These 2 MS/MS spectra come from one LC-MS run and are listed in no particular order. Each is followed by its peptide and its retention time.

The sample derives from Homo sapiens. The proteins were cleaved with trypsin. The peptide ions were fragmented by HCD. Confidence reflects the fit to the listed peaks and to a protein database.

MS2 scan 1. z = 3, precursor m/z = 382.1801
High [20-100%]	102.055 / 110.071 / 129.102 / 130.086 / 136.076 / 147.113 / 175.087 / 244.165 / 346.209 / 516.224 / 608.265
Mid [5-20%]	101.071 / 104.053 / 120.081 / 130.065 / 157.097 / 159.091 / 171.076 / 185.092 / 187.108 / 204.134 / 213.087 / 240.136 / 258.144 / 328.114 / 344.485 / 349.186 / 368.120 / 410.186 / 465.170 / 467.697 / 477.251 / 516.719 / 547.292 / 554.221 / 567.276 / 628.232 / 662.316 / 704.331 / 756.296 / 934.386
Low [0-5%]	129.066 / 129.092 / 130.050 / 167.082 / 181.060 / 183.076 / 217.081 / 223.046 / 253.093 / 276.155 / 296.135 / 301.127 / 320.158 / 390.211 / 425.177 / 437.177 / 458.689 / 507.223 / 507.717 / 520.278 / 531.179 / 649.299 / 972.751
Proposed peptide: LPDDHYQEK (99%)
Annotated peaks: 101.071 immonium Q, 102.055 immonium E, 110.071 immonium H, 129.102 y1-H2O, 130.086 y1-NH3, 136.076 immonium Y, 147.113 y1, 258.144 y2-H2O, 276.155 y2, 328.114 int PDD, 344.485 y8+++, 368.120 int DDH, 410.186 y6++, 458.689 y7-H2O++, 465.170 int PDDH, 467.697 y7++, 507.223 y8-H2O++, 507.717 y8-NH3++, 516.224 y8++, 531.179 int DDHY, 567.276 y4, 628.232 int PDDHY, 704.331 y5, 756.296 int PDDHYQ, 934.386 y7
Retention time: 8.4 min

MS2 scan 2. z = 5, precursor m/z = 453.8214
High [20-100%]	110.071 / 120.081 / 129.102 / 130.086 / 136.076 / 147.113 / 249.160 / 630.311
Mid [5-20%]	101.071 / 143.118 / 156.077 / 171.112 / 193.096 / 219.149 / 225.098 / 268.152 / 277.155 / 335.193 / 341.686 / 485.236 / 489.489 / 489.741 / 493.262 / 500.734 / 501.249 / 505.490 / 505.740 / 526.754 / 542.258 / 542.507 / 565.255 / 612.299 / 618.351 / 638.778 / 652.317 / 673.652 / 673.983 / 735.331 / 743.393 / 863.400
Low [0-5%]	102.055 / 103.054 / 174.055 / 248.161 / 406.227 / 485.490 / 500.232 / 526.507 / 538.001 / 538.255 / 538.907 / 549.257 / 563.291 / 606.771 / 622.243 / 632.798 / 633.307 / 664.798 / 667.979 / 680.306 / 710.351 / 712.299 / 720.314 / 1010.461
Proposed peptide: VFGYRSVQGDHEM[Oxidation]IHSASTK (99%)
Annotated peaks: 101.071 immonium Q, 102.055 immonium E, 110.071 immonium H, 120.081 immonium F, 129.102 y1-H2O, 130.086 y1-NH3, 136.076 immonium Y, 147.113 y1, 219.149 a2, 225.098 int HS, 248.161 y2, 335.193 y3, 406.227 y4, 493.262 y5, 501.249 y9-H2O++, 612.299 y6-H2O, 630.311 y6, 632.798 y12-CH4SO++, 664.798 y12++, 673.652 y18+++, 673.983 y18+++ isotope, 710.351 b6, 720.314 y13-NH3++, 743.393 y7
Retention time: 24.3 min